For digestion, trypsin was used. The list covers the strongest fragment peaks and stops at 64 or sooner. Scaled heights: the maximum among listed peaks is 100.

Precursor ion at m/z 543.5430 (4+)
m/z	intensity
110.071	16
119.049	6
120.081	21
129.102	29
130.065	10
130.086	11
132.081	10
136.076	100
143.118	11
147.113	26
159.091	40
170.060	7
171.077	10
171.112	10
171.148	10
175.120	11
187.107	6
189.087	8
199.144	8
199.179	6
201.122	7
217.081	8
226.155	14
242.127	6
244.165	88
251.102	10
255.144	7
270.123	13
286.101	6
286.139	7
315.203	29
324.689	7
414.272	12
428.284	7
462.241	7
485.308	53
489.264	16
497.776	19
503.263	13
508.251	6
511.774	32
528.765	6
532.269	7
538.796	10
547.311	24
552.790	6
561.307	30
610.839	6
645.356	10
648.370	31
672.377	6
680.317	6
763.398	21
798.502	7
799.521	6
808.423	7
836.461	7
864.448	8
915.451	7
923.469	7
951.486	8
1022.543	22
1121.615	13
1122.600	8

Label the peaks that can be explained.
147.113 → y1 +K
244.165 → y2 +P
315.203 → y3 +A
428.284 → y4 +L
485.308 → y5 +G
648.370 → y6 +Y
324.689 → y6^2
763.398 → y7 +D
864.448 → y8 +T
951.486 → y9 +S
923.469 → b8
462.241 → b8^2
1022.543 → b9 +V
511.774 → b9^2
1121.615 → b10 +V
561.307 → b10^2
610.839 → b11^2 +V
129.102 → y1-H2O
130.086 → y1-NH3
226.155 → y2-H2O
270.123 → b2-H2O
503.263 → b9-NH3^2
552.790 → b10-NH3^2
645.356 → b12-H2O^2
143.118 → AV-CO internal
171.077 → ST-H2O internal
171.112 → AV internal
171.148 → VV-CO internal
187.107 → VS internal
189.087 → ST internal
199.144 → VV internal
217.081 → TD internal
286.139 → DAV internal
110.071 → imm(H)
136.076 → imm(Y)
159.091 → imm(W)

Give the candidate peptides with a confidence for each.
- WTAHKLDAVVVSTDYGLAPK 99%

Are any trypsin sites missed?
1 found, after K5.

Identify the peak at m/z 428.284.
m/z 428.284 corresponds to y4, i.e. the last 4 residues (LAPK), charge 1+.

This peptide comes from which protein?
Arylacetamide deacetylase (Aadac, Q99PG0), residues 130 to 149.

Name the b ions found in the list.
b8, b9, b10 and b11.